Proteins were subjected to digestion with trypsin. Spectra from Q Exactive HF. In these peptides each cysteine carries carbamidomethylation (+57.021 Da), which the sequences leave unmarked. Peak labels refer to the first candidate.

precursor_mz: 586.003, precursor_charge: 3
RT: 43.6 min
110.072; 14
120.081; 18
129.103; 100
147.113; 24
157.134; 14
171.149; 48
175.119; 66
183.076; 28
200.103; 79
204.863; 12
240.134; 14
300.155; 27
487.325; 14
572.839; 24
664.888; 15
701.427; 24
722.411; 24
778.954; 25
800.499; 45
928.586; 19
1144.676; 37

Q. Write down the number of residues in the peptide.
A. Its length is 16 residues.

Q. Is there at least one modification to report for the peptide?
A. No reportable modification.

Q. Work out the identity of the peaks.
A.
y1 +R 175.119
y6 701.427
y7 +V 800.499
y8 +K 928.586
y10 +SE 1144.676
y10 2+ 572.839
y13 2+ +DAI 722.411
y14 2+ +L 778.954
b2 +AQ 200.103
b2-NH3 183.076
internal LDA 300.155

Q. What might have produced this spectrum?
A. AQLDAISEKVDVIAKR
Probability correct: 99%

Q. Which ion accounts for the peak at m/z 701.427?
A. The ion y6 accounts for m/z 701.427: the last 6 residues (DVIAKR), charge 1+.

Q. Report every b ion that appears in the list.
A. b2.